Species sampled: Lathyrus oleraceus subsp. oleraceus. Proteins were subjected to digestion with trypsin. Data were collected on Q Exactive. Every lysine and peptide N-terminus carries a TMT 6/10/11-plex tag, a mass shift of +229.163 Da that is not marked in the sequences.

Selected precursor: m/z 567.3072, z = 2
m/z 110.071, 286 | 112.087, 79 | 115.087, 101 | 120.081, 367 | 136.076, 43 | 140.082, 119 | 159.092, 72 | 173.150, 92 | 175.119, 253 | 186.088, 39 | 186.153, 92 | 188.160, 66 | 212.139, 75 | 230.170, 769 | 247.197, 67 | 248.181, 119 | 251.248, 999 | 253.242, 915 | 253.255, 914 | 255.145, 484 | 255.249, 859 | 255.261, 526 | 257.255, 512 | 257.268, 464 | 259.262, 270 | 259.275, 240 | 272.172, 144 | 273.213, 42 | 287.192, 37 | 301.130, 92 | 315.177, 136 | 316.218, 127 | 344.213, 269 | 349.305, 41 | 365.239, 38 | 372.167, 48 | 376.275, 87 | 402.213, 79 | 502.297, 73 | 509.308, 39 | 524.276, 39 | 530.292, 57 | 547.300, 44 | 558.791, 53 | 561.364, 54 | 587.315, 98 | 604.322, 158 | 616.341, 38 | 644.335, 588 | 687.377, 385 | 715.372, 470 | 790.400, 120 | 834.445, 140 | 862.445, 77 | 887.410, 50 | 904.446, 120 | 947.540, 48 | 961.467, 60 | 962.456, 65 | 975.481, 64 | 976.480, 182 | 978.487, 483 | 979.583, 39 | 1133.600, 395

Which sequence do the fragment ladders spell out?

Precursor m/z 567.3072 at 2+ works out to 1132.600 Da neutral mass.

y ions read from the C-terminal end; the starting point is water plus a proton (19.018):
y1 175.119: +156.101 = R
y2 272.172: +97.053 = P
y(n) 547.300: +275.128 = a mass that would fit F + Q
y(n) 604.322: +57.022 = G
y(n) 790.400: +186.078 = W
Last y -> MH+ (whole peptide): 343.21 = N with the terminal +229.16

From a start of one proton (1.007), the b ions read from the N-terminal end:
b1 344.213: +343.206 = N with the terminal +229.16
b2 530.292: +186.079 = W
b3 587.315: +57.023 = G
b4 644.335: +57.020 = G
b5 715.372: +71.037 = A
b6 862.445: +147.073 = F
Subtracting water and the last b ion from MH+: 253.15 = a mass that would fit P + R

matched_peptide = NWGGAFPR; calculated_mass = 1132.598 Da.

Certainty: 0.99
Fragment matches: 175.119 y1 +R | 272.172 y2 +P | 547.300 y5 +GAF | 604.322 y6 +G | 790.400 y7 +W | 344.213 b1 +N | 530.292 b2 +W | 587.315 b3 +G | 644.335 b4 +G | 715.372 b5 +A | 862.445 b6 +F | 255.145 y2-NH3 | 402.213 y3-NH3 | 316.218 a1 | 502.297 a2 | 616.341 a4 | 687.377 a5 | 834.445 a6 | 558.791 prec-NH3²⁺ | 1133.600 prec | 186.088 internal GGA | 301.130 internal WGG | 372.167 internal WGGA | 112.087 imm R-NH3 | 120.081 imm F | 159.092 imm W | 230.170 tag ion